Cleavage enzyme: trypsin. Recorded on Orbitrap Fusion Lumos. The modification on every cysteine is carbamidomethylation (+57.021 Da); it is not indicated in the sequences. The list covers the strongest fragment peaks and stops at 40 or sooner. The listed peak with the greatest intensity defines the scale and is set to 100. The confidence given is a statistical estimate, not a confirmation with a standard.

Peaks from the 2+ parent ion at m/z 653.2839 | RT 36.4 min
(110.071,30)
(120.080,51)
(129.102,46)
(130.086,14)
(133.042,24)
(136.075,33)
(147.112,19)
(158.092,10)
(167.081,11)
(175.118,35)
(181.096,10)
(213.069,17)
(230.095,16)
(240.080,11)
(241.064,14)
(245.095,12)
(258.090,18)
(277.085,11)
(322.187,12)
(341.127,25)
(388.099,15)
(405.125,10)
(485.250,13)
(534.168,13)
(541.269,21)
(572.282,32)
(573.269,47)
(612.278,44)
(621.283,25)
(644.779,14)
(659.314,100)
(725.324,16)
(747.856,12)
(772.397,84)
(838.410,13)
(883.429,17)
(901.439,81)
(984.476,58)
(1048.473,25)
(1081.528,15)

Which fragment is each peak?
120.080 is immonium F, 133.042 is a_1+, 136.075 is immonium Y, 158.092 is y_1-NH3+, 175.118 is y_1+, 230.095 is a_2+, 240.080 is b_2-H2O+, 245.095 is PM[+15.9949] internal, 258.090 is b_2+, 277.085 is M[+15.9949]E internal, 322.187 is y_2+, 341.127 is b_3-CH4SO+, 405.125 is b_3+, 485.250 is y_3+, 534.168 is b_4+, 541.269 is y_9-CH4SO++, 572.282 is y_4+, 573.269 is y_9++, 621.283 is prec-CH4SO++, 659.314 is y_5+, 772.397 is y_6+, 883.429 is y_7-H2O+, 901.439 is y_7+, 984.476 is y_8-CH4SO+, 1048.473 is y_8+, 1081.528 is y_9-CH4SO+

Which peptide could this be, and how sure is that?
CPM[+15.9949]ELSSYFR (confidence 99%)

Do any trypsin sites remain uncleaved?
Zero.